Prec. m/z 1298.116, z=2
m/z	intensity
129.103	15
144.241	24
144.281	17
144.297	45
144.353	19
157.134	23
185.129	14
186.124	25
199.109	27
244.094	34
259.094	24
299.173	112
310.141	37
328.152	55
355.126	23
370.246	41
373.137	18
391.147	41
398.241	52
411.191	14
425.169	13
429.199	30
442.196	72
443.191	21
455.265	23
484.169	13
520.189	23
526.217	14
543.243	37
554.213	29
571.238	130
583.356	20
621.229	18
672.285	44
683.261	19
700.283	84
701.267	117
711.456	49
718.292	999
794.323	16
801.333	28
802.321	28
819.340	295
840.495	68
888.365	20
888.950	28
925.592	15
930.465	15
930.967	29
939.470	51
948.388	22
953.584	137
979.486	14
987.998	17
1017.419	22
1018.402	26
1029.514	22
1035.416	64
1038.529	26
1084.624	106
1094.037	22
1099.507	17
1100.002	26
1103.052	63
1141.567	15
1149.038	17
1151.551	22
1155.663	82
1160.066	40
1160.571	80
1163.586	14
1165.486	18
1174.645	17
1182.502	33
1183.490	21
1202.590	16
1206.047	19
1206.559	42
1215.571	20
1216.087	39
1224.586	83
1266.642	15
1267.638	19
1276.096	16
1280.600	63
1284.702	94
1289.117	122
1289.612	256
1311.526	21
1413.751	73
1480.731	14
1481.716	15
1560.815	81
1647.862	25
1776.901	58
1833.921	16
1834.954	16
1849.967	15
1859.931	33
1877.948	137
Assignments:
157.13,a(2)
185.13,b(2)
186.12,internal GK
199.11,internal TP
244.09,internal EN
259.09,y(2)-18
299.17,b(3)
310.14,internal ETP-18
328.15,internal ETP
370.25,a(4)
373.14,y(3)-18
391.15,y(3)
398.24,b(4)
429.20,internal ETPT
442.20,internal PTEN
455.27,b(5)
520.19,y(4)
571.24,internal PTENE
583.36,b(6)
621.23,y(5)
700.28,y(6)-18
701.27,y(6)-17
711.46,b(7)
718.29,y(6)
801.33,y(7)-18
802.32,y(7)-17
819.34,y(7)
840.50,b(8)
888.95,b(16)^2+
925.59,a(9)
930.47,b(17)-18^2+
930.97,b(17)-17^2+
939.47,b(17)^2+
948.39,y(8)
953.58,b(9)
979.49,b(18)-17^2+
988.00,b(18)^2+
1017.42,y(9)-18
1018.40,y(9)-17
1029.51,b(19)-18^2+
1035.42,y(9)
1038.53,b(19)^2+
1084.62,b(10)
1094.04,b(20)-18^2+
1099.51,y(19)^2+
1100.00,y(19)^2+ M+1
1103.05,b(20)^2+
1149.04,y(20)^2+
1151.55,b(21)-17^2+
1155.66,b(11)
1160.07,b(21)^2+
1160.57,b(21)^2+ M+1
1182.50,y(10)
1206.05,y(21)^2+
1215.57,b(22)-18^2+
1216.09,b(22)-17^2+
1224.59,b(22)^2+
1284.70,b(12)
1289.12,prec-18^2+
1289.61,prec-17^2+
1311.53,y(11)
1413.75,b(13)
1560.82,b(14)
1647.86,b(15)
1776.90,b(16)
1859.93,b(17)-18
1877.95,b(17)
Suggested sequence: ALNVGKKEIMAEEFSETPTENEE - 99%
PTMs: none; Monoisotopic mass: 2594.2058 Da; Cleavages seen: 21 of 22; Source protein: CBS domain-containing protein (MMP1016, Q6LYH5); Location: 391-413

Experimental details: Organisms in this study: Nitratidesulfovibrio vulgaris str. Hildenborough and Methanococcus maripaludis S2. Experimental condition: material: whole cells; medium: CCMA medium, anaerobic, 37 °C; time: stationary phase. Protease for the digest: trypsin. Fragment spectra were generated by HCD and measured on Orbitrap Exploris 480.